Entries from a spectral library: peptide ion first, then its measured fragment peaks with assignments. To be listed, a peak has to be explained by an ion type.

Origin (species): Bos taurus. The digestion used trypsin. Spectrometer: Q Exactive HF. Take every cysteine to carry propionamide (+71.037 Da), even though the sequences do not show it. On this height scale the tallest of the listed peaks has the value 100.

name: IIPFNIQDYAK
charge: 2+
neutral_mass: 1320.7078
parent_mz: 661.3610
mz_values: [101.07, 120.08, 129.10, 130.09, 136.08, 147.11, 199.18, 217.13, 227.17, 228.13, 235.11, 245.13, 359.17, 381.21, 548.28, 624.29, 715.34, 851.42, 998.50, 1095.54]
intensity_values: [16, 86, 38, 20, 26, 47, 100, 73, 22, 23, 22, 49, 47, 30, 98, 22, 30, 83, 39, 55]
annotation: ["immonium Q", "immonium F", "y(1)-H2O", "y(1)-NH3", "immonium Y", "y(1)", "a(2)", "int(PF-CO)", "b(2)", "int(NI)", "int(YA)", "int(PF)", "int(PFN)", "y(3)", "y(9)^2+", "y(5)", "int(PFNIQD)", "y(7)", "y(8)", "y(9)"]
P(correct): 99%

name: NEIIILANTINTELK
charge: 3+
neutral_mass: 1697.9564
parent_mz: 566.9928
mz_values: [129.10, 130.09, 147.11, 157.13, 185.13, 186.09, 199.18, 216.10, 226.08, 227.18, 244.09, 260.20, 340.26, 357.18, 457.75, 470.26, 490.28, 493.27, 583.34, 604.33, 717.41, 818.46, 914.49, 915.47, 986.52, 1003.54, 1098.62, 1099.60]
intensity_values: [37, 18, 38, 14, 15, 15, 91, 79, 32, 77, 100, 44, 26, 95, 15, 71, 19, 14, 37, 91, 68, 33, 22, 22, 29, 20, 20, 24]
annotation: ["y(1)-H2O", "y(1)-NH3", "y(1)", "int(LA-CO)", "int(LA)", "int(AN)", "int(II-CO)", "a(2)", "b(2)-H2O", "int(II)", "b(2)", "y(2)", "int(III)", "b(3)", "y(8)-H2O^2+", "b(4)", "y(4)", "y(9)-H2O^2+", "b(5)", "y(5)", "y(6)", "y(7)", "y(8)-H2O", "y(8)-NH3", "y(9)-NH3", "y(9)", "y(10)-H2O", "y(10)-NH3"]
P(correct): 99%